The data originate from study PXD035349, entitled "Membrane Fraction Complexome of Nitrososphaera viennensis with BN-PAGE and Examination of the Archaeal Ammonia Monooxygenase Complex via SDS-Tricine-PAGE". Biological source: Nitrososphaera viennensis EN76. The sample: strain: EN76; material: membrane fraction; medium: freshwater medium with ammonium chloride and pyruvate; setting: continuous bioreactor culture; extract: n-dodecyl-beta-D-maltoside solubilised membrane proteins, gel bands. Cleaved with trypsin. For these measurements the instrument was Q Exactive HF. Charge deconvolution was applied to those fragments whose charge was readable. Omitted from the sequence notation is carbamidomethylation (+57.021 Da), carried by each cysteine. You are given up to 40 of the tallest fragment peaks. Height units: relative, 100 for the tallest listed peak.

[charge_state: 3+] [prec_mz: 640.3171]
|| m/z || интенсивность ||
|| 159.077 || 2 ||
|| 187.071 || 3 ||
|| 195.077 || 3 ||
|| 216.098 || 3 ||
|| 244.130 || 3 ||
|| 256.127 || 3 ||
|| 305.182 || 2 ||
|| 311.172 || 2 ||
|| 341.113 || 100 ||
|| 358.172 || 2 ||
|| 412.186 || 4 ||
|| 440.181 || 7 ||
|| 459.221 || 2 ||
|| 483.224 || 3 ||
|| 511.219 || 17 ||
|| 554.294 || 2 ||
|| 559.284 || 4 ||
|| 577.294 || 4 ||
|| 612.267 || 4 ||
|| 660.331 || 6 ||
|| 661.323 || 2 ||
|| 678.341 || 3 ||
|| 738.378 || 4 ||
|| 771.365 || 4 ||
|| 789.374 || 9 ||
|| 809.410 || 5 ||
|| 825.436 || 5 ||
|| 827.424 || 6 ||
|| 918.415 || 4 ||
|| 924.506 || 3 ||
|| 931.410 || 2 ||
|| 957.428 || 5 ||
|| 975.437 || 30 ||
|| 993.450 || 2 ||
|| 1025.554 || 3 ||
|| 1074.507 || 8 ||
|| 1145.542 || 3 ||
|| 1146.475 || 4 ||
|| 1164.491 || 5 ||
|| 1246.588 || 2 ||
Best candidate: no confident match